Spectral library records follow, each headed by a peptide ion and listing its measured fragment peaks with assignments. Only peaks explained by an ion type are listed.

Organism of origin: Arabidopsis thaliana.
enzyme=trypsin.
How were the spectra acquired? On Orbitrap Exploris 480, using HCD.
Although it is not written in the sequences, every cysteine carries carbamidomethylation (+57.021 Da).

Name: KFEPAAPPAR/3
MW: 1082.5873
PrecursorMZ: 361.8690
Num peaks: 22
120.079 9 F immonium
141.100 9 int(PA-CO)
169.095 11 int(PA)
175.116 40 y(1)
220.631 48 y(4)^2
240.131 11 int(PAA)
246.152 9 y(2)
276.166 9 b(2)
325.191 5 y(3)-H2O
326.177 11 y(3)-NH3
343.204 95 y(3)
387.196 10 b(3)-H2O
405.206 28 b(3)
422.245 8 y(4)-H2O
423.233 7 y(4)-NH3
440.255 100 y(4)
502.259 16 b(4)
511.293 21 y(5)
545.296 7 a(5)
555.282 7 b(5)-H2O
573.298 37 b(5)
644.337 13 b(6)
P(correct): 0.99

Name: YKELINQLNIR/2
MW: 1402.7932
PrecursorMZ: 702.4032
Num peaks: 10
136.074 28 Y immonium
175.117 20 y(1)
288.198 13 y(2)
292.162 26 b(2)
421.202 32 b(3)
620.858 14 y(10)^2
757.419 64 y(6)
870.503 51 y(7)
983.579 63 y(8)
1112.628 100 y(9)
P(correct): 0.99